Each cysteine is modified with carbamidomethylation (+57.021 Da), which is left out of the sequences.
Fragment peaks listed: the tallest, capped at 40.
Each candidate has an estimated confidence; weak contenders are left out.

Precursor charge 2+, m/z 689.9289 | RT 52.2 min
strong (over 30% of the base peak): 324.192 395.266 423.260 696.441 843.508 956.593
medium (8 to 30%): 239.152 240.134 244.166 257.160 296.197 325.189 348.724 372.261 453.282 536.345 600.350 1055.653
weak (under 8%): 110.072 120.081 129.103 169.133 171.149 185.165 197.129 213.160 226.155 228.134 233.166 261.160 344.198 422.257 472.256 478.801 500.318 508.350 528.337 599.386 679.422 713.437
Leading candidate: [Gln->pyro-Glu]-QLVVLFPVQKPK
Confidence: firm
Molecular formula: C68H111N15O15
Calculated mass: 1377.8384 Da
Intensity explained: 93%
Taxon: Homo sapiens
Order taken from the database: Q1-V3, P11-K12
Assignments: 244.166 y2, 372.261 y3, 500.318 y4, 599.386 y5, 696.441 y6, 348.724 y6 2+, 843.508 y7, 422.257 y7 2+, 956.593 y8, 478.801 y8 2+, 1055.653 y9, 528.337 y9 2+, 324.192 b3, 423.260 b4, 536.345 b5, 129.103 y1-H2O, 226.155 y2-H2O, 197.129 a2, 296.197 a3, 395.266 a4, 508.350 a5, 185.165 internal-LV-CO, 213.160 internal-LV, 228.134 internal-VQ, 233.166 internal-LF-CO, 257.160 internal-QK, 261.160 internal-LF, 325.189 internal-PVQ, 344.198 internal-FPV, 453.282 internal-PVQK, 472.256 internal-FPVQ, 120.081 imm. F

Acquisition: The specimen is from Homo sapiens. Fragmentation type: HCD.